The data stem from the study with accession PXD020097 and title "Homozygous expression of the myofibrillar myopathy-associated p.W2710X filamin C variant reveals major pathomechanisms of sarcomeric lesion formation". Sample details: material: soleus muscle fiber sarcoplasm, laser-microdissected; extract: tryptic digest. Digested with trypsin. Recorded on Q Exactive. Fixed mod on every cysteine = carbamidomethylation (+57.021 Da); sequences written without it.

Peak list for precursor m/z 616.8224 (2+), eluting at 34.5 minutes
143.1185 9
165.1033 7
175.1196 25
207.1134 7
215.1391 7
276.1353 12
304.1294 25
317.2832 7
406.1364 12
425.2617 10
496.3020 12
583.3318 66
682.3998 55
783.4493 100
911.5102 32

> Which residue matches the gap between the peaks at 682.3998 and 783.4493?
The separation is 101.0495, consistent with threonine (T) at residue mass 101.0477.

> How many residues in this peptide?
Length: 11 residues.

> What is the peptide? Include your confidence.
  SSFQTVSALHR (very strong, 99%)

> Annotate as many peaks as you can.
175.1196 -> y1+ | 425.2617 -> y3+ | 496.3020 -> y4+ | 583.3318 -> y5+ | 682.3998 -> y6+ | 783.4493 -> y7+ | 911.5102 -> y8+ | 304.1294 -> b3-H2O+ | 276.1353 -> int. FQ

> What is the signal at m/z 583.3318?
At m/z 583.3318: y5+, corresponding to the last 5 residues (SALHR), charge 1+.

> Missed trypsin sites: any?
Zero.